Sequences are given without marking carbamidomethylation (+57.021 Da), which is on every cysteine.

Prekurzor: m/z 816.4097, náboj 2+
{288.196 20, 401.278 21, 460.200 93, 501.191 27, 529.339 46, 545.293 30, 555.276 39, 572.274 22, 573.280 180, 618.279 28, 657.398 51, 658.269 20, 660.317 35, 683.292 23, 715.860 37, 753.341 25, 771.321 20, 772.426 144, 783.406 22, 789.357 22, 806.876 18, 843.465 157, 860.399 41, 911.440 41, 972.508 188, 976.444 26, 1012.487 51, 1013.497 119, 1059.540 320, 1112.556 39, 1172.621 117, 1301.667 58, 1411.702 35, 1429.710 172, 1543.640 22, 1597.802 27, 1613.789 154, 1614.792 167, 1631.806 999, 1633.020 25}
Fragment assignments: 288.196 -> y2, 401.278 -> y3, 460.200 -> b4, 529.339 -> y4, 545.293 -> a5, 555.276 -> b5-H2O, 573.280 -> b5, 657.398 -> y5, 660.317 -> b6, 772.426 -> y6, 789.357 -> b7, 843.465 -> y7, 860.399 -> b8, 972.508 -> y8, 1059.540 -> y9, 1172.621 -> y10, 1301.667 -> y11, 1411.702 -> y12-H2O, 1429.710 -> y12, 1631.806 -> precursor
Possible identities:
- TTQELSEADQQLLR (confidence 0.99)
Explained intensity: 75% | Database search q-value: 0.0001 | Protein: cysteine--tRNA ligase (PDIGIT_LOCUS7730, A0A9W4UED8) | Termini: one end was not made by the enzyme | Order not shown by the fragments: L13-R14

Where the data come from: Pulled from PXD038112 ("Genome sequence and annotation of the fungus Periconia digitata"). The specimen is from Periconia digitata. Conditions of this sample: strain: Y3 (CNCM I-4278); material: mycelium. The enzyme used for digestion was trypsin. Tandem mass spectra were obtained on timsTOF Pro.